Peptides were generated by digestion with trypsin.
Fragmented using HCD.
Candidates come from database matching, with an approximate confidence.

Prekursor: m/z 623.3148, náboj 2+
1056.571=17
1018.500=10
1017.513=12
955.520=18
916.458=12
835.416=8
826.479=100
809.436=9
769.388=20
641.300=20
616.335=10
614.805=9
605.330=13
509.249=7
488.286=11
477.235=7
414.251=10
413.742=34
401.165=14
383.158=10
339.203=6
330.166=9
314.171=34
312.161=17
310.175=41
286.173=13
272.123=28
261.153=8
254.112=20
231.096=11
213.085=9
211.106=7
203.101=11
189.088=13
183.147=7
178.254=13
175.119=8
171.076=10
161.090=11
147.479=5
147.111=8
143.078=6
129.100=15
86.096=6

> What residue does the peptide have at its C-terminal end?
Arginine, symbol R.

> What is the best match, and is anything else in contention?
(+42.01)-SVTFKDDVHR
ID confidence: 0.99

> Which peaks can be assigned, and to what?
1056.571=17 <?>
1018.500=10 <?>
1017.513=12 <y8>
955.520=18 <?>
916.458=12 <y7>
835.416=8 <?>
826.479=100 <?>
809.436=9 <?>
769.388=20 <y6>
641.300=20 <y5>
616.335=10 <?>
614.805=9 <p-NH3²⁺>
605.330=13 <b5>
509.249=7 <y4-NH3>
488.286=11 <?>
477.235=7 <b4>
414.251=10 <?>
413.742=34 <?>
401.165=14 <?>
383.158=10 <?>
339.203=6 <?>
330.166=9 <b3>
314.171=34 <?>
312.161=17 <?>
310.175=41 <?>
286.173=13 <?>
272.123=28 <?>
261.153=8 <?>
254.112=20 <?>
231.096=11 <?>
213.085=9 <?>
211.106=7 <b2-H2O>
203.101=11 <?>
189.088=13 <?>
183.147=7 <?>
178.254=13 <?>
175.119=8 <y1>
171.076=10 <?>
161.090=11 <?>
147.479=5 <?>
147.111=8 <?>
143.078=6 <?>
129.100=15 <?>
86.096=6 <?>

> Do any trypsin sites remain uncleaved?
The sequence shows 1: after K5.